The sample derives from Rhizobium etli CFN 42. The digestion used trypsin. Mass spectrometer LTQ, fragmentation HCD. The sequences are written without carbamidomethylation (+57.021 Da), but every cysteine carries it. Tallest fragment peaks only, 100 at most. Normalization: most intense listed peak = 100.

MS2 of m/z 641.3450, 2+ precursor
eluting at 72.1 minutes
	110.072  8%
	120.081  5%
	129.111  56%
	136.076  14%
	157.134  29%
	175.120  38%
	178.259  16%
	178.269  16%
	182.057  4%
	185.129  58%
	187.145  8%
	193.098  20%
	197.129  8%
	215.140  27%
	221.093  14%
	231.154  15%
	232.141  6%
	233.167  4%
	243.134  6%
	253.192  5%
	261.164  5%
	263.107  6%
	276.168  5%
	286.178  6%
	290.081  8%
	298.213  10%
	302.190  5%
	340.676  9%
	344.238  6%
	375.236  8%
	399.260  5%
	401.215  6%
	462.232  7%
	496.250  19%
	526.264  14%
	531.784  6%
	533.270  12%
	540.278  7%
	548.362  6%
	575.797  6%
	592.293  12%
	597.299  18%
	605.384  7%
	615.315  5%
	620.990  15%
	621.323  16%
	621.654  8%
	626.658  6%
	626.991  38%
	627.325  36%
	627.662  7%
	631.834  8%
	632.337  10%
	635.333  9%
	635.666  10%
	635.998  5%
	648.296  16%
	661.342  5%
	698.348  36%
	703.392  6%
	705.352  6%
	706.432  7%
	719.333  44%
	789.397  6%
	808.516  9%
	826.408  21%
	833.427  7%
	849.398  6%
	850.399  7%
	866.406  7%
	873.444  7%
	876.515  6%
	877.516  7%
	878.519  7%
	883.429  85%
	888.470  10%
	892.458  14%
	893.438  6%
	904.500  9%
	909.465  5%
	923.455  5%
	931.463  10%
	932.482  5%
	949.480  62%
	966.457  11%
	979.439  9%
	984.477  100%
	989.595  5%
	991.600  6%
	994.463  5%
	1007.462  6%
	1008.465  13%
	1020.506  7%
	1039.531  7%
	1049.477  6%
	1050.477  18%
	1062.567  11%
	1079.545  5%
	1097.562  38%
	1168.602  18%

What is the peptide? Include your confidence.
1) IALTGQTASYTR	0.99

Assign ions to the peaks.
175.120,y1+
276.168,y2+
526.264,y4+
597.299,y5+
698.348,y6+
826.408,y7+
883.429,y8+
984.477,y9+
1097.562,y10+
1168.602,y11+
185.129,b2+
298.213,b3+
399.260,b4+
340.676,y6-H2O++
866.406,y8-NH3+
1079.545,y10-H2O+
540.278,y10-H2O++
575.797,y11-H2O++
157.134,a2+
632.337,precursor-H2O++
286.178,internal ALT
136.076,imm. Y